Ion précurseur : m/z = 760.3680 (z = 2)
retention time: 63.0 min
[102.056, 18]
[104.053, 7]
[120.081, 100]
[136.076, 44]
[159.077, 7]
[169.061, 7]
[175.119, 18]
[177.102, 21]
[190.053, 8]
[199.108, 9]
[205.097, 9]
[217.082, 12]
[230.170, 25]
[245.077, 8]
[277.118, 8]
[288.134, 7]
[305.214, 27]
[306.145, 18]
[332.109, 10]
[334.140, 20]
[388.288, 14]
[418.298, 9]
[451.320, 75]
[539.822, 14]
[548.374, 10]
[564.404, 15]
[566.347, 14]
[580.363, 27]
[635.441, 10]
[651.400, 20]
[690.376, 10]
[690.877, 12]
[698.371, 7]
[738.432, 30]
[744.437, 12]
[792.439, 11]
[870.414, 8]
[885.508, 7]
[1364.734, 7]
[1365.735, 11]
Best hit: (+42.01)-SGFEDGFSAEK(+304.21)
Conf.: 99%
PTMs: acetylation on the N-terminus and a TMTpro tag on K11
Precursor error: +3.4 ppm
Intensity explained: 59%
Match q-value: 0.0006
Species: Arabidopsis thaliana
Observed mass: 1518.721 Da
Fragment matches:
y1: 451.32
y2: 580.36
y3: 651.40
y4: 738.43
y5: 885.51
b3: 334.14
b2-H2O: 169.06
a1: 102.06
a2: 159.08
a3: 306.15
GF-CO internal: 177.10
GF internal: 205.10
ED-CO internal: 217.08
ED internal: 245.08
FE internal: 277.12
immonium F: 120.08
intact tag: 305.21

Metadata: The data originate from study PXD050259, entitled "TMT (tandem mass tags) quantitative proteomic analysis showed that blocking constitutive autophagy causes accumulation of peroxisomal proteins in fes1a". The sample analysed here came from Arabidopsis thaliana. Conditions of this sample: material: seedlings; medium: MS solid medium. The proteins underwent trypsin digestion. Recorded with HCD fragmentation (instrument: Q Exactive HF).